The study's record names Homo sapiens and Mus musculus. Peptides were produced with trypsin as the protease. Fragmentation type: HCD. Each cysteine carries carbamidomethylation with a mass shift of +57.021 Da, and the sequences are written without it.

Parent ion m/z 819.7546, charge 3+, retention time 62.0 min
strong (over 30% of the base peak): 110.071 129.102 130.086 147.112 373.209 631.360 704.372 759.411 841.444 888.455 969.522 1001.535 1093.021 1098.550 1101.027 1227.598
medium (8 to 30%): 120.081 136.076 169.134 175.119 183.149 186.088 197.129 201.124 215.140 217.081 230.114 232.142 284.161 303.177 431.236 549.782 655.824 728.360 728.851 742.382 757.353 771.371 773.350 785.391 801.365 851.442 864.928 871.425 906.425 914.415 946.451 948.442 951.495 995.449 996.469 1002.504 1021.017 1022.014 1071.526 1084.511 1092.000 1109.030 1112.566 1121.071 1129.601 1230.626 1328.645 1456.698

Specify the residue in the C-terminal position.
Arginine (R)

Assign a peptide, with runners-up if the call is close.
1) SELNRLQQEETQLEQSIQAGR: 90%

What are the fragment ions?
175.119	y1
201.124	internal SI
217.081	b2
230.114	internal TQ
232.142	y2
303.177	y3
431.236	y4
549.782	b9 2+
631.360	y6
655.824	b11-H2O 2+
728.851	b12 2+
742.382	y7-NH3
759.411	y7
785.391	b13 2+
841.444	b7
871.425	y8-NH3
888.455	y8
948.442	b16-H2O 2+
951.495	b8-H2O
969.522	b8
1001.535	y9
1098.550	b9
1112.566	y10-NH3
1121.071	y19 2+
1129.601	y10
1227.598	b10
1230.626	y11
1328.645	b11
1456.698	b12

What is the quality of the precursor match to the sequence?
From the calculated m/z, 819.7491, an error of +6.7 ppm follows.

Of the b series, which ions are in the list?
b2, b7, b8, b9, b10, b11, b12 and b13.

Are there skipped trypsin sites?
1 skipped, after R5.

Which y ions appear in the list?
y1, y2, y3, y4, y6, y7, y8, y9, y10, y11 and y19.